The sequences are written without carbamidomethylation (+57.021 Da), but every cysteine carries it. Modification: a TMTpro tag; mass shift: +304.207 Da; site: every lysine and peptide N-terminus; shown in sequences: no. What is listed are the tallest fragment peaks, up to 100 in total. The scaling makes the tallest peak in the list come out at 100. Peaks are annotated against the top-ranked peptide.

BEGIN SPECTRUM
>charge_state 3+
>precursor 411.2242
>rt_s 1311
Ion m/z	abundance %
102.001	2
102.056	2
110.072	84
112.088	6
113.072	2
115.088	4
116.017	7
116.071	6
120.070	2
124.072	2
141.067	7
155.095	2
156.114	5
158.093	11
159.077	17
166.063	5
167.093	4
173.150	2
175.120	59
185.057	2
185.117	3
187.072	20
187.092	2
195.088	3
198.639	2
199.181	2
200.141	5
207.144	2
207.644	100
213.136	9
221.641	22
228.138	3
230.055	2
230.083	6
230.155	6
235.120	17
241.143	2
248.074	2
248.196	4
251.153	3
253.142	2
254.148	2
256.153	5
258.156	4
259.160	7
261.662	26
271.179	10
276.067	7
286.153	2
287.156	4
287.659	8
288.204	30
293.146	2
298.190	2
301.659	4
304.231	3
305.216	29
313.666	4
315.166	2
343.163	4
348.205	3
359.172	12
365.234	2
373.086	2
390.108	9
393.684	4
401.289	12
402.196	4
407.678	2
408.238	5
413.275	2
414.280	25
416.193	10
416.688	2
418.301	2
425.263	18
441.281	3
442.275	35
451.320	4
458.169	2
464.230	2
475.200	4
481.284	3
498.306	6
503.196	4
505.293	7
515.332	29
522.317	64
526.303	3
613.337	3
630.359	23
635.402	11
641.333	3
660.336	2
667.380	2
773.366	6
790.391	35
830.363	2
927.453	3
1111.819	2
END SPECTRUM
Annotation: 110.072 = imm. H, 112.088 = imm. R-NH3, 158.093 = y1-NH3+, 175.120 = y1+, 221.641 = b1++, 271.179 = y2-NH3+, 276.067 = int(CD), 288.204 = y2+, 301.659 = b2++, 305.216 = intact tag, 343.163 = int(DNL), 359.172 = b3++, 390.108 = int(CDN), 401.289 = y3+, 407.678 = b4-NH3++, 414.280 = a1+, 416.193 = b4++, 442.275 = b1+, 498.306 = y4-NH3+, 503.196 = int(CDNL), 515.332 = y4+, 613.337 = y5-NH3+, 630.359 = y5+, 773.366 = y6-NH3+, 790.391 = y6+
Interpretation: HCDNLLR
Conf.: firm
Mods: only the fixed ones | Monoisotopic mass: 1230.6464 Da | Precursor error: +3.6 ppm | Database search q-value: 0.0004 | Source protein: Acylglycerol kinase, mitochondrial (Agk, Q9ESW4) | Location: 33-39 | Precursor neutral mass: 1230.651 Da

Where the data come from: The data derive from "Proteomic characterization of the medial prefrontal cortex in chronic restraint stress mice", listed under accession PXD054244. Organism(s): Mus musculus. Recorded for this sample: material: medial prefrontal cortex. The digestion used trypsin. The instrument in this experiment was Orbitrap Fusion Lumos.